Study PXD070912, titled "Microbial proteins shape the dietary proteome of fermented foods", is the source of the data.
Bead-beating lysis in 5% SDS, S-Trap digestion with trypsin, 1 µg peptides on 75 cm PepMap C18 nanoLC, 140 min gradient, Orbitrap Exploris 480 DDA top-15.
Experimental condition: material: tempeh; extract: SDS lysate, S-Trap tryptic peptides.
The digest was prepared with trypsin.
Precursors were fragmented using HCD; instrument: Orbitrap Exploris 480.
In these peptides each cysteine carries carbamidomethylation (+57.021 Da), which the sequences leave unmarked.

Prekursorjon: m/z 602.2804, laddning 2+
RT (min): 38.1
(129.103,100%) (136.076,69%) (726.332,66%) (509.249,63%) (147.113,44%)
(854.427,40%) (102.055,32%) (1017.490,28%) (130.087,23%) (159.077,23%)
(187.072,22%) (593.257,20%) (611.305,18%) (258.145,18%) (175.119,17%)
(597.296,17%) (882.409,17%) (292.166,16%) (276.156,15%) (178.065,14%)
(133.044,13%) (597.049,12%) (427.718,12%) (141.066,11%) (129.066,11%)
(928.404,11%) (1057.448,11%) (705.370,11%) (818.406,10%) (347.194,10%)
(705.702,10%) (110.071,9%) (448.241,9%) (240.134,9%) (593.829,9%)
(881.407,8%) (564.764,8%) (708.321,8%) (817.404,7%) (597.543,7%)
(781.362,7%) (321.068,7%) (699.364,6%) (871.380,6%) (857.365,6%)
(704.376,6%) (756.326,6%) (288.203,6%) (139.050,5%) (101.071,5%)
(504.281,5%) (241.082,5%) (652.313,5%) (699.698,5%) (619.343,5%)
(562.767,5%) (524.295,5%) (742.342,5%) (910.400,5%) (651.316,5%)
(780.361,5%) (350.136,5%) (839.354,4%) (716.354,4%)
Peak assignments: {"147.113": "y1 +K", "276.156": "y2 +E", "347.194": "y3 +A", "448.241": "y4 +T", "611.305": "y5 +Y", "726.332": "y6 +D", "854.427": "y7 +K", "427.718": "y7++", "1017.490": "y8 +Y", "509.249": "y8++", "187.072": "b2 +GE", "350.136": "b3 +Y", "593.257": "b5 +KD", "756.326": "b6 +Y", "857.365": "b7 +T", "928.404": "b8 +A", "1057.448": "b9 +E", "129.103": "y1-H2O", "130.087": "y1-NH3", "258.145": "y2-H2O", "708.321": "y6-H2O", "564.764": "y9-H2O++", "839.354": "b7-H2O", "910.400": "b8-H2O", "159.077": "a2", "292.166": "int YK", "102.055": "Imm-E", "136.076": "Imm-Y"}
Hits: {"GEYKDYTAEK": "high"}
Modifications: none
Elemental formula: C53H78N12O20
Monoisotopic mass: 1202.5455 Da
Bond coverage: 8 of 9
Precursor neutral mass: 1202.546 Da
Peptide ends: one end was not made by the enzyme
Residues whose order the peaks leave open: G1-E2